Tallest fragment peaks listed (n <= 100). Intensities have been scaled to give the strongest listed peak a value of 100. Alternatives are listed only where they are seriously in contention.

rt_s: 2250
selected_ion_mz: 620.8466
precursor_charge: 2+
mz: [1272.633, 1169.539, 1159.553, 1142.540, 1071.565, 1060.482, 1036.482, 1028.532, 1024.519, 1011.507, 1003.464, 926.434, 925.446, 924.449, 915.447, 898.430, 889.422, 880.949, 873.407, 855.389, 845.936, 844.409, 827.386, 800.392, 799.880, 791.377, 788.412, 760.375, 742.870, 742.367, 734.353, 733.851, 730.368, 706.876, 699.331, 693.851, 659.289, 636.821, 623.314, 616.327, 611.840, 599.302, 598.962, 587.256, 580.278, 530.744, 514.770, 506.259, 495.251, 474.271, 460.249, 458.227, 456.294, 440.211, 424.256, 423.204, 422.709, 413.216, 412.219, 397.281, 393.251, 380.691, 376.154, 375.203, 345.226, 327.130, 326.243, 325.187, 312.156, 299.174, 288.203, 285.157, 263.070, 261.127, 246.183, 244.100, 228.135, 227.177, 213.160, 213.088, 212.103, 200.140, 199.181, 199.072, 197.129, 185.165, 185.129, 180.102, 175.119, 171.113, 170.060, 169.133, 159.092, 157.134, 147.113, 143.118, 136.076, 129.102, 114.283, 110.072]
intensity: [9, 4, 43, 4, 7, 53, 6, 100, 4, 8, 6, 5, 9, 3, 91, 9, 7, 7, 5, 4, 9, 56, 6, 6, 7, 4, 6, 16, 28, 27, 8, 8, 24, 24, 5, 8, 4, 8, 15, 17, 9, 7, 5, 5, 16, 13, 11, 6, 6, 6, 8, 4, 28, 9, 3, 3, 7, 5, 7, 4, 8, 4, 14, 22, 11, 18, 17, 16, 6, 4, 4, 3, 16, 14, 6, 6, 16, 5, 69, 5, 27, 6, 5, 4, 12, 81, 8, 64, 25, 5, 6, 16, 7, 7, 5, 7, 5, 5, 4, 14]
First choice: VILANNC[+57.0215]PALR
P(correct): 99%
Formula: C53H93N17O15S
Calculated mass: 1239.6758 Da
Mass error: +2.3 ppm
Intensity explained: 43%
Bond coverage: 8 of 10
From protein: Large ribosomal subunit protein eL30 (Rpl30, P62889)
Protein positions: 46-56
Protein's organism: Mus musculus
Annotated peaks:
  157.134 int(LA-CO)
  175.119 y1
  185.129 int(LA)
  185.165 a2
  199.181 int(IL-CO)
  213.160 b2
  227.177 int(IL)
  288.203 y2
  299.174 int(LAN)
  326.243 b3
  397.281 b4
  413.216 int(LANN)
  422.709 y7²⁺
  456.294 y4
  458.227 y8²⁺
  506.259 y9-NH3²⁺
  514.770 y9²⁺
  599.302 y5-NH3
  611.840 precursor-H2O²⁺
  616.327 y5
  730.368 y6
  827.386 y7-NH3
  844.409 y7
  915.447 y8
  1011.507 y9-NH3
  1028.532 y9

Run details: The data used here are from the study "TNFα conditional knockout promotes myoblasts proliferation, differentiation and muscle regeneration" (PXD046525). The analysed material came from Mus musculus. Digestion of the proteins employed trypsin. Recorded with HCD fragmentation (instrument: Orbitrap Exploris 480).